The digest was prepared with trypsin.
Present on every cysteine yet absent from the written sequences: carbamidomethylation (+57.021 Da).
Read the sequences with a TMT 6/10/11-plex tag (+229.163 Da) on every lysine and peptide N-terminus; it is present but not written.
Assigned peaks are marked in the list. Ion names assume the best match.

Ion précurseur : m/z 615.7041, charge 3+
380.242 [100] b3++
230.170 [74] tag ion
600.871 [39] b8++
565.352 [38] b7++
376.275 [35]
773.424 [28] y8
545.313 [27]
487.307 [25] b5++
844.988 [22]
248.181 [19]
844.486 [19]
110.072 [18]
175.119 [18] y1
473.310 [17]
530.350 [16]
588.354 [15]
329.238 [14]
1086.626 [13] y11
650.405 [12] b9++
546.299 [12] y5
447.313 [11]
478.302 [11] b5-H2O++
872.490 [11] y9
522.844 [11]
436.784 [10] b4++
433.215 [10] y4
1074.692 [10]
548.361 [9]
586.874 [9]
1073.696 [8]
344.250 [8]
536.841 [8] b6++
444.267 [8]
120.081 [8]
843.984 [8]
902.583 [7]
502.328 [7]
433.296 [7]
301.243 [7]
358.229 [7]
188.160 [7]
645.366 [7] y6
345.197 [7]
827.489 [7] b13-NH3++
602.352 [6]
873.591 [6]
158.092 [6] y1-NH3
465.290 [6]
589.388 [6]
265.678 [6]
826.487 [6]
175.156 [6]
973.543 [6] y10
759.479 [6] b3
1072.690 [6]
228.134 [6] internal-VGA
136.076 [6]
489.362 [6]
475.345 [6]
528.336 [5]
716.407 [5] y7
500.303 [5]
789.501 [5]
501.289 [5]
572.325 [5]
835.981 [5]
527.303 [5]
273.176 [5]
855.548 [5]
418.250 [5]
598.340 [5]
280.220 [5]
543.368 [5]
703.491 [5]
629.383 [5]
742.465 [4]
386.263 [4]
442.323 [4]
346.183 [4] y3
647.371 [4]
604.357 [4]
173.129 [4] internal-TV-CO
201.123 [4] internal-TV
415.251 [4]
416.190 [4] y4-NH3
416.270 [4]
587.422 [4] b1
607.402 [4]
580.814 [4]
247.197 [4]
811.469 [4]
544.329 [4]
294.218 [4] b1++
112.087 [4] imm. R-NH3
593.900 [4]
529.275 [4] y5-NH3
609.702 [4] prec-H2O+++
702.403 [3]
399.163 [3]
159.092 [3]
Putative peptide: KGDLTVGAVLSGNR
Estimated confidence: 0.99
PTMs: only the fixed ones
Theoretical neutral mass: 1844.0885 Da
Precursor mass error: +1.0 ppm
Share of listed intensity explained: 47%
Cleavages seen: 11 of 13
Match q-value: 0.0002
Residues the ladder does not order: G2-D3, G12-N13